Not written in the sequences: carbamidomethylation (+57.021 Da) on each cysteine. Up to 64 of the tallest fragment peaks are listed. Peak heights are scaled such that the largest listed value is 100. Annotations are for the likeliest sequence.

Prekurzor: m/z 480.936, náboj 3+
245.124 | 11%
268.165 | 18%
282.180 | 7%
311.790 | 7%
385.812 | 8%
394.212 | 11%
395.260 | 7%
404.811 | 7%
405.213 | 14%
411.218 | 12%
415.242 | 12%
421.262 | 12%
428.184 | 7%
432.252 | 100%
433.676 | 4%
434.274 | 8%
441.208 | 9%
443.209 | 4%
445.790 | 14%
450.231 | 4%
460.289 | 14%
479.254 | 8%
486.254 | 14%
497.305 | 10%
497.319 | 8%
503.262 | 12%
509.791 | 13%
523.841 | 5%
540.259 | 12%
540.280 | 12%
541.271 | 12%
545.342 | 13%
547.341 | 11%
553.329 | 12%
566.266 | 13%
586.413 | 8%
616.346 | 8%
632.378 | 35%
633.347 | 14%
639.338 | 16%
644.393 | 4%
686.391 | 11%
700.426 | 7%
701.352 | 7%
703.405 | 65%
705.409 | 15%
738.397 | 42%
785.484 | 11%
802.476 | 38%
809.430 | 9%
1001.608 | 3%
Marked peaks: 432.252: y4, 545.342: y5, 632.378: y6, 703.405: y7, 802.476: y8, 443.209: b4, 540.259: b5, 639.338: b6, 738.397: b7, 809.430: b8, 245.124: y2-NH3, 686.391: y7-NH3, 411.218: internal DPVV
Possible identities:
1. VDLDPVVASIGLSR, 99%
Mods: none; Molecular formula: C63H109N17O21; Share of listed intensity explained: 50%; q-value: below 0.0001; Protein: OmpW family outer membrane cation channel (ompW, A0A0H3C811); Measured neutral mass: 1439.786 Da; Stretches of unproven order: V1-D4, G11-R14

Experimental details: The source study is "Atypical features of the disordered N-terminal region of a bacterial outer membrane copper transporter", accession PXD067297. Sample: Caulobacter vibrioides NA1000. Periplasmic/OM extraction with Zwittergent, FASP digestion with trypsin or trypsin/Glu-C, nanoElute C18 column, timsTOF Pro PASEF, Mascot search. Sample details: strain: NA1000; medium: PYE. The digest was prepared with trypsin. Recorded on timsTOF Pro.